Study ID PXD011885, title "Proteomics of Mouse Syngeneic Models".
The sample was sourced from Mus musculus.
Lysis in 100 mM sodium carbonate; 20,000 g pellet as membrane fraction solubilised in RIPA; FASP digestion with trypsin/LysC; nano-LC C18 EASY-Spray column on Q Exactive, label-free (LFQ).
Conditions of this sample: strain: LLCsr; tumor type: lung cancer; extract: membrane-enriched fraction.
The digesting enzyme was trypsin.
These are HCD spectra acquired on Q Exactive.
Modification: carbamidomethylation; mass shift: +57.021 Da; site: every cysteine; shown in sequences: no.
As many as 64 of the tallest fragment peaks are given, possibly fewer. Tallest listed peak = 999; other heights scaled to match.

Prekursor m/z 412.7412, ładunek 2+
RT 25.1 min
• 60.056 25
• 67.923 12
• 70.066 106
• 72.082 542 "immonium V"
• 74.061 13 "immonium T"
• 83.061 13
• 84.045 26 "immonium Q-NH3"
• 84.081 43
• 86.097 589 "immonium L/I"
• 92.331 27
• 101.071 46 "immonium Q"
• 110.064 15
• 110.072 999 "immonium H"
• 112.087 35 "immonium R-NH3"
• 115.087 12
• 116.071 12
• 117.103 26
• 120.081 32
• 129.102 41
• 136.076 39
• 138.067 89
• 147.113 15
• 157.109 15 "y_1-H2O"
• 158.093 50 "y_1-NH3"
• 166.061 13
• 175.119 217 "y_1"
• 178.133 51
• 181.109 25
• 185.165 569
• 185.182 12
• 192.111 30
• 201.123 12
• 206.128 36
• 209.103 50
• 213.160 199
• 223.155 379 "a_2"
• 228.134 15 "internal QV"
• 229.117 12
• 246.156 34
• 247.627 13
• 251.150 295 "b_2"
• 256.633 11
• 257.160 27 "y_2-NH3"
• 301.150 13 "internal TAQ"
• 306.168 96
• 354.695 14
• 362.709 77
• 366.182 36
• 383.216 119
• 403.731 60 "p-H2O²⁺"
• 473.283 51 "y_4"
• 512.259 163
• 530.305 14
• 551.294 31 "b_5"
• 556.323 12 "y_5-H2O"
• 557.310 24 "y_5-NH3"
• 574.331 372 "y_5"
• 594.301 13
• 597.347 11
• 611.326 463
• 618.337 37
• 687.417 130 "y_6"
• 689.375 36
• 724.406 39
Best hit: HLTAQVR
How sure: very strong, 99%
Could also be: none
Formula: C35H61N13O10 | Theoretical neutral mass: 823.4664 Da | Mass error: +1.7 ppm | Cleavages seen: 5 of 6 | Source protein: Nuclear mitotic apparatus protein 1 (Numa1, E9Q7G0) | Precursor neutral mass: 823.468 Da